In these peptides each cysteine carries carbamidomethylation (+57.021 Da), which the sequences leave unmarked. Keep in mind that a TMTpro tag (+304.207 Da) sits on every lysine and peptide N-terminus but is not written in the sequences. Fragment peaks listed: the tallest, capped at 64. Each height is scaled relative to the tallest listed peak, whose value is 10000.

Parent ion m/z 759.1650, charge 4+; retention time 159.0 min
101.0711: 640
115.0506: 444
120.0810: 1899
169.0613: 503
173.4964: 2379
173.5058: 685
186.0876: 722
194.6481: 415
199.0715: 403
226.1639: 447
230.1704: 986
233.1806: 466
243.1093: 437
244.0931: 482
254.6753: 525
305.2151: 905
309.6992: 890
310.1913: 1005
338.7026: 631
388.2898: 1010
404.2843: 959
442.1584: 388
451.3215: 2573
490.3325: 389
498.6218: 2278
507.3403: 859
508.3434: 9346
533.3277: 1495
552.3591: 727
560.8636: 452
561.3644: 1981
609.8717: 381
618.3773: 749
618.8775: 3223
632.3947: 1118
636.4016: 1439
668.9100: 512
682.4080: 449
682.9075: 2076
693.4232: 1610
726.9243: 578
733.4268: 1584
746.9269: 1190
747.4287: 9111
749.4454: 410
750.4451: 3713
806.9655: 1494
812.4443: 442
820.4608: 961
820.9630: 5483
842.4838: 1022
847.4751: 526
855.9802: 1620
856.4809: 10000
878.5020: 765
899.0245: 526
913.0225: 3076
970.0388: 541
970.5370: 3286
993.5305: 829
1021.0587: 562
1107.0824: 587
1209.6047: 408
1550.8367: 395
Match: VEVGKDQEFAIDTN(+0.98)GAGGQGK
How sure: 99%
Mods: deamidation on N14 | Elemental formula: C113[13C]21H216N28[15N]6O44 | Calculated monoisotopic mass: 3032.6236 Da | Precursor mass error: +2.4 ppm | Intensity explained: 76% | Protein match: Filamin-B (Flnb, Q80X90) | Protein positions: 956-976 | Residues whose order the peaks leave open: G4-K5
Assigned peaks:
101.0711: 640 "imm Q"
115.0506: 444 "int. GG"
120.0810: 1899 "imm F"
169.0613: 503 "?"
173.4964: 2379 "?"
173.5058: 685 "?"
186.0876: 722 "int. GQ"
194.6481: 415 "?"
199.0715: 403 "?"
226.1639: 447 "y1++"
230.1704: 986 "?"
233.1806: 466 "?"
243.1093: 437 "int. GGQ"
244.0931: 482 "int. DQ"
254.6753: 525 "y2++"
305.2151: 905 "cleaved tag"
309.6992: 890 "?"
310.1913: 1005 "y3-NH3++"
338.7026: 631 "y4-NH3++"
388.2898: 1010 "?"
404.2843: 959 "b1+"
442.1584: 388 "?"
451.3215: 2573 "y1+"
490.3325: 389 "y2-H2O+"
498.6218: 2278 "?"
507.3403: 859 "?"
508.3434: 9346 "y2+"
533.3277: 1495 "b2+"
552.3591: 727 "b5-H2O++"
560.8636: 452 "?"
561.3644: 1981 "b5++"
609.8717: 381 "b6-H2O++"
618.3773: 749 "?"
618.8775: 3223 "b6++"
632.3947: 1118 "b3+"
636.4016: 1439 "y3+"
668.9100: 512 "?"
682.4080: 449 "?"
682.9075: 2076 "b7++"
693.4232: 1610 "y4+"
726.9243: 578 "?"
733.4268: 1584 "?"
746.9269: 1190 "?"
747.4287: 9111 "b8++"
749.4454: 410 "?"
750.4451: 3713 "y5+"
806.9655: 1494 "?"
812.4443: 442 "b9-NH3++"
820.4608: 961 "?"
820.9630: 5483 "b9++"
842.4838: 1022 "?"
847.4751: 526 "b10-H2O++"
855.9802: 1620 "?"
856.4809: 10000 "b10++"
878.5020: 765 "y7+"
899.0245: 526 "?"
913.0225: 3076 "b11++"
970.0388: 541 "?"
970.5370: 3286 "b12++"
993.5305: 829 "y8+"
1021.0587: 562 "b13++"
1107.0824: 587 "b15++"
1209.6047: 408 "y10+"
1550.8367: 395 "?"

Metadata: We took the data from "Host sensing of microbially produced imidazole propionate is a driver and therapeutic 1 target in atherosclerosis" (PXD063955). The sample was prepared from Mus musculus. Protease for the digest: trypsin. Instrument used: Orbitrap Fusion. Fragmentation used: HCD.